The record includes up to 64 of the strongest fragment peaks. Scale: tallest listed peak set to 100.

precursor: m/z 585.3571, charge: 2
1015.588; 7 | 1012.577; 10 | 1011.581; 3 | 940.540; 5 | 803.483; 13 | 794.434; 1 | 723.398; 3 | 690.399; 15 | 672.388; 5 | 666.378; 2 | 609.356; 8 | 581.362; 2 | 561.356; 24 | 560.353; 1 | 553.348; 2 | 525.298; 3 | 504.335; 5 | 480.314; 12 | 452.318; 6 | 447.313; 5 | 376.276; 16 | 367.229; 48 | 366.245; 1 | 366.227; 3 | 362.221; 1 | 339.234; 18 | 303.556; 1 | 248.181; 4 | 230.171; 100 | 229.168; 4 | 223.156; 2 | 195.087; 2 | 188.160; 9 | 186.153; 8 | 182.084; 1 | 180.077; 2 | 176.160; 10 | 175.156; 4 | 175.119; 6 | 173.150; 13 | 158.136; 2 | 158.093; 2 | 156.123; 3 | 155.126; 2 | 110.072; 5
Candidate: [TMT6plex]-HIEGGAK[TMT6plex] [near certain, 99%]
Modified residues: a TMT 6/10/11-plex tag on the N-terminus and a TMT 6/10/11-plex tag on K7 | Molecular formula: C46[13C]8H90N12[15N]2O14 | Calculated mass: 1168.6970 Da | Precursor mass error: +2.3 ppm | Matched intensity: 72% | Bond coverage: 6 of 6 | Species: Emiliania huxleyi | Neutral mass: 1168.700 Da
Marked peaks:
1015.588; 7 ? | 1012.577; 10 ? | 1011.581; 3 ? | 940.540; 5 ? | 803.483; 13 y6 | 794.434; 1 b6 | 723.398; 3 b5 | 690.399; 15 y5 | 672.388; 5 y5-H2O | 666.378; 2 b4 | 609.356; 8 b3 | 581.362; 2 a3 | 561.356; 24 y4 | 560.353; 1 ? | 553.348; 2 ? | 525.298; 3 ? | 504.335; 5 y3 | 480.314; 12 b2 | 452.318; 6 a2 | 447.313; 5 y2 | 376.276; 16 y1 | 367.229; 48 b1 | 366.245; 1 ? | 366.227; 3 ? | 362.221; 1 ? | 339.234; 18 a1 | 303.556; 1 ? | 248.181; 4 ? | 230.171; 100 whole tag | 229.168; 4 ? | 223.156; 2 ? | 195.087; 2 ? | 188.160; 9 ? | 186.153; 8 ? | 182.084; 1 ? | 180.077; 2 ? | 176.160; 10 ? | 175.156; 4 ? | 175.119; 6 ? | 173.150; 13 ? | 158.136; 2 ? | 158.093; 2 ? | 156.123; 3 ? | 155.126; 2 ? | 110.072; 5 imm H

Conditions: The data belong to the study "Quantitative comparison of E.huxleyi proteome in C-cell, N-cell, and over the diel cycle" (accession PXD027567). Species: Emiliania huxleyi. Enzymatic digestion was performed using trypsin. Acquisition: HCD on Q Exactive HF.